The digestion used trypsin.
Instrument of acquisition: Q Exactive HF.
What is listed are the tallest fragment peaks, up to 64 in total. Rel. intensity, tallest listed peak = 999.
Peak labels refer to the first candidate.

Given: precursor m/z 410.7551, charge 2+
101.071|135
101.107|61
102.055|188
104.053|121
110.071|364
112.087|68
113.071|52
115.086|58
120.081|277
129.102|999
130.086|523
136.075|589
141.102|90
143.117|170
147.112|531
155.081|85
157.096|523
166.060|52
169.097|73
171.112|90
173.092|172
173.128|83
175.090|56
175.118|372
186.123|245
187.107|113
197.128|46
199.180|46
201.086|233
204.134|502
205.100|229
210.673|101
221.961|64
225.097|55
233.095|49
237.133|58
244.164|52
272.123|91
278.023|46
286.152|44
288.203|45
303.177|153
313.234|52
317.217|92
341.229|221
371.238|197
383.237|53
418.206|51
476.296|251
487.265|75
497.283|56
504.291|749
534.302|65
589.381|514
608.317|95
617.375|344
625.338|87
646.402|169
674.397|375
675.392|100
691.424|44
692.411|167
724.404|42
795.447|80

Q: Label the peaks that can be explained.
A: 101.107 is imm K, 112.087 is imm R-17, 129.102 is y1-18, 130.086 is y1-17, 136.075 is imm Y, 147.112 is y1, 186.123 is y2-18, 187.107 is y2-17, 204.134 is y2, 313.234 is a3, 317.217 is y3, 341.229 is b3, 476.296 is a4, 487.265 is b4-17, 504.291 is b4, 589.381 is a5, 617.375 is b5, 646.402 is a6, 674.397 is b6

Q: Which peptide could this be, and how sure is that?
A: RALYLGK
Assignment confidence: 95%
Likely co-fragmented peptide: TMAEAVQNHVK [z=3] - 233.095 is b2, 383.237 is y3, 497.283 is y4, 625.338 is y5, 724.404 is y6, 795.447 is y7